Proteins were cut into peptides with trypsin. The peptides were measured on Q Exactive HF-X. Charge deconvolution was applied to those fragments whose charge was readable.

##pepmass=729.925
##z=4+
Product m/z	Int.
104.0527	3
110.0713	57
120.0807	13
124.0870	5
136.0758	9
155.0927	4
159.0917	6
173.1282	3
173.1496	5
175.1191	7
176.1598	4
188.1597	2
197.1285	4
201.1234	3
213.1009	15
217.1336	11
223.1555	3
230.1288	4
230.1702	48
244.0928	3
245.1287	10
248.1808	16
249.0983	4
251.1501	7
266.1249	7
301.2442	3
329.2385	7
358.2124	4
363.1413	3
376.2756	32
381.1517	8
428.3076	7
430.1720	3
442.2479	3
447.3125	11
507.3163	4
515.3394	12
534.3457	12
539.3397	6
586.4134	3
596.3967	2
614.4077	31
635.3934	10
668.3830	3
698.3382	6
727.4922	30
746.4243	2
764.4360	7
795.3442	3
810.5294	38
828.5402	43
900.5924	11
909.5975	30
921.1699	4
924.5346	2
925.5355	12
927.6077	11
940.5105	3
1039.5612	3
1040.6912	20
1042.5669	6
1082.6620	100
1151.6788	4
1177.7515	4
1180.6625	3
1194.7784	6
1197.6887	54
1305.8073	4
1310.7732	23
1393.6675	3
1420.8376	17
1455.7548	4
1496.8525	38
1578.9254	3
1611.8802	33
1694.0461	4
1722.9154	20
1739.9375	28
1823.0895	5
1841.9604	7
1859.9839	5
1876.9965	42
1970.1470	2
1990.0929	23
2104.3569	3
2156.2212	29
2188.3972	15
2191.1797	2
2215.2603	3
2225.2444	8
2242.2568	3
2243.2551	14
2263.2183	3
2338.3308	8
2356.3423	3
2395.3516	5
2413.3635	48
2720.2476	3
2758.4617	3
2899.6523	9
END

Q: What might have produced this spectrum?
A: {"(+229.16)-VVSVLTVLHQDWLN(+0.98)GK(+229.16)EYK(+229.16)": "99%"}

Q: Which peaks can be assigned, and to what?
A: 110.0713 imm H | 136.0758 imm Y | 159.0917 imm W | 173.1282 int TV-CO | 201.1234 int TV | 223.1555 int LH-CO | 230.1702 tag ion | 244.0928 int QD | 251.1501 int LH | 266.1249 int HQ | 301.2442 a1 | 329.2385 b1 | 376.2756 y1 | 381.1517 int HQD | 428.3076 b2 | 430.1720 int QDW | 515.3394 b3 | 539.3397 y2 | 586.4134 a4 | 596.3967 b4-H2O | 614.4077 b4 | 668.3830 y3 | 727.4922 b5 | 810.5294 b6-H2O | 828.5402 b6 | 909.5975 b7-H2O | 927.6077 b7 | 1040.6912 b8 | 1082.6620 y5 | 1177.7515 b9 | 1180.6625 y6-NH3 | 1197.6887 y6 | 1305.8073 b10 | 1310.7732 y7 | 1420.8376 b11 | 1496.8525 y8 | 1611.8802 y9 | 1722.9154 y10-NH3 | 1739.9375 y10 | 1859.9839 y11-NH3 | 1876.9965 y11 | 1990.0929 y12

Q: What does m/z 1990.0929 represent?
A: m/z 1990.0929 is y12: the last 12 residues (LHQDWLNGKEYK), charge 1+.

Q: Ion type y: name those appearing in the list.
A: y1, y2, y3, y5, y6, y7, y8, y9, y10, y11 and y12.

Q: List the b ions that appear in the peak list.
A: b1, b2, b3, b4, b5, b6, b7, b8, b9, b10 and b11.